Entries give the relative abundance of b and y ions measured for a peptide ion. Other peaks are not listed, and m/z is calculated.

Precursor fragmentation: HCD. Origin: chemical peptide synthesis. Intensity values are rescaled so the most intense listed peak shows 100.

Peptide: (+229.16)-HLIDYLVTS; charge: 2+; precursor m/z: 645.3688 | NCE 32
871.488 100% <b5>
708.424 79% <b4>
984.572 75% <b6>
436.247 62% <b5^2+>
354.716 51% <b4^2+>
207.098 27% <y2>
1083.640 18% <b7>
492.789 16% <b6^2+>
593.397 14% <b3>
480.313 13% <b2>
367.229 8% <b1>
592.847 4% <b8^2+>
306.166 2% <y3>
106.050 1% <y1>
542.324 1% <b7^2+>

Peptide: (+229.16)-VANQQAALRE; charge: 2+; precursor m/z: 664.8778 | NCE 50
329.239 100% <b1>
514.319 77% <b3>
400.276 72% <b2>
642.377 49% <b4>
770.436 27% <b5>
304.162 24% <y2>
841.473 14% <b6>
559.320 11% <y5>
488.283 9% <y4>
148.060 7% <y1>
687.378 6% <y6>
1000.517 6% <y9>
417.246 5% <y3>
815.437 5% <y7>
929.480 3% <y8>
1025.594 3% <b8>

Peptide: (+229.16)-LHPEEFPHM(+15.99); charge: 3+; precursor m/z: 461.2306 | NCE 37
480.313 100% <b2>
343.254 89% <b1>
418.229 59% <b5^2+>
353.708 27% <b4^2+>
400.165 23% <y3>
491.763 16% <b6^2+>
166.053 14% <y1>
303.112 13% <y2>
835.451 13% <b5>
982.520 7% <b6>
240.660 5% <b2^2+>
706.409 4% <b4>
805.319 4% <y6>
451.689 2% <y7^2+>
540.290 2% <b7^2+>
547.233 2% <y4>
676.276 2% <y5>
289.187 1% <b3^2+>

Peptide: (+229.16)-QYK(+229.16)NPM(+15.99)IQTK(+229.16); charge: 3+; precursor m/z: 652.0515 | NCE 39
496.800 100% <b4^2+>
605.382 55% <y3>
376.276 53% <y1>
477.323 52% <y2>
358.229 39% <b1>
718.466 32% <y4>
439.779 26% <b3^2+>
545.326 25% <b5^2+>
992.593 20% <b4>
618.844 17% <b6^2+>
521.292 14% <b2>
481.781 6% <y6^2+>
878.550 5% <b3>
675.386 4% <b7^2+>
962.554 4% <y6>
798.963 3% <y9^2+>
739.416 2% <b8^2+>
865.501 2% <y5>
1076.597 2% <y7>

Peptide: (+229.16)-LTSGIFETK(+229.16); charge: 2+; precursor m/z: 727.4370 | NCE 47
343.254 100% <b1>
588.355 88% <b4>
376.276 54% <y1>
477.323 44% <y2>
444.302 43% <b2>
531.334 32% <b3>
701.440 28% <b5>
606.366 18% <y3>
753.434 18% <y4>
848.508 11% <b6>
977.551 5% <b7>
923.540 4% <y6>
1010.572 4% <y7>
1111.620 3% <y8>
377.221 2% <y4^2+>
866.518 2% <y5>
1078.598 1% <b8>

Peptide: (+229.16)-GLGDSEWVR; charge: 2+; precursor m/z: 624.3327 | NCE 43
175.119 100% <y1>
572.324 40% <b4>
788.399 35% <b6>
676.341 31% <y5>
287.192 26% <b1>
460.267 22% <y3>
659.356 15% <b5>
274.187 12% <y2>
400.276 11% <b2>
457.297 7% <b3>
974.478 4% <b7>
848.390 3% <y7>
589.309 2% <y4>
791.368 2% <y6>
961.474 2% <y8>

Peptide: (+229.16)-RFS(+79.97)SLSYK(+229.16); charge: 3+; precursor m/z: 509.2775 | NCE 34
626.371 100% <y3>
376.276 70% <y1>
539.339 68% <y2>
193.639 21% <b1^2+>
826.487 20% <y5>
739.455 18% <y4>
350.673 15% <b3^2+>
450.731 8% <b5^2+>
267.173 7% <b2^2+>
270.173 6% <y2^2+>
394.189 6% <b4^2+>
370.231 4% <y4^2+>
386.271 4% <b1>
494.247 4% <b6^2+>
313.689 3% <y3^2+>
533.340 2% <b2>

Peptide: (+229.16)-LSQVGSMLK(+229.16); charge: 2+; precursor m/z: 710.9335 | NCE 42
376.276 100% <y1>
343.254 53% <b1>
558.345 53% <b3>
430.286 43% <b2>
764.454 31% <y5>
489.360 30% <y2>
801.467 21% <b6>
657.413 19% <b4>
714.435 14% <b5>
707.432 12% <y4>
932.507 12% <b7>
620.400 10% <y3>
863.522 8% <y6>
1078.613 8% <y8>
1045.591 4% <b8>

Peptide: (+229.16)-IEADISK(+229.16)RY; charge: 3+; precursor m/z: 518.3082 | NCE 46
658.361 100% <b4>
472.297 52% <b2>
343.254 32% <b1>
543.334 27% <b3>
448.282 14% <y5^2+>
771.445 7% <b5>
182.081 6% <y1>
338.182 5% <y2>
858.477 5% <b6>
895.556 4% <y5>
541.314 3% <y7^2+>
605.835 3% <y8^2+>
782.472 3% <y4>
1081.620 3% <y7>
1210.663 3% <y8>

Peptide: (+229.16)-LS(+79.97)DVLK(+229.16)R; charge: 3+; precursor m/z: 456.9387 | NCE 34
372.768 100% <y4^2+>
430.282 58% <y5^2+>
175.119 20% <y1>
323.234 7% <y3^2+>
343.254 6% <b1>
625.280 3% <b3>
266.692 2% <y2^2+>
597.849 2% <b6^2+>
724.348 1% <b4>

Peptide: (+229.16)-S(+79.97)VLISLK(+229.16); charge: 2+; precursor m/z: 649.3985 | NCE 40
576.392 100% <y3>
376.276 63% <y1>
689.476 47% <y4>
802.560 36% <y5>
397.169 32% <b1>
489.360 32% <y2>
901.628 23% <y6>
609.321 17% <b3>
722.405 11% <b4>
496.237 3% <b2>

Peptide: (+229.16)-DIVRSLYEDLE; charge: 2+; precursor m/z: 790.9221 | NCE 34
660.854 100% <b9^2+>
345.197 15% <b1>
603.340 13% <b8^2+>
717.396 11% <b10^2+>
458.281 6% <b2>
1236.647 6% <y10>
261.145 5% <y2>
557.350 5% <b3>
148.060 4% <y1>
538.819 4% <b7^2+>
1320.700 3% <b9>
400.745 2% <b5^2+>
457.287 2% <b6^2+>
713.451 2% <b4>
1123.563 2% <y9>
1205.673 1% <b8>

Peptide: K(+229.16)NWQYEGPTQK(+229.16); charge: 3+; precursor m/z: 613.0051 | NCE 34
472.308 100% <b2>
759.456 92% <y5>
376.276 69% <y1>
702.435 56% <y4>
786.446 52% <b4>
504.334 47% <y2>
351.721 42% <y4^2+>
605.382 31% <y3>
658.387 30% <b3>
888.499 25% <y6>
1051.562 24% <y7>
380.232 20% <y5^2+>
329.697 17% <b3^2+>
1078.552 17% <b6>
475.258 14% <b5^2+>
949.509 13% <b5>
1135.573 11% <b7>
393.727 10% <b4^2+>
252.671 4% <y2^2+>
526.285 4% <y7^2+>
539.780 4% <b6^2+>
568.290 4% <b7^2+>
303.195 3% <y3^2+>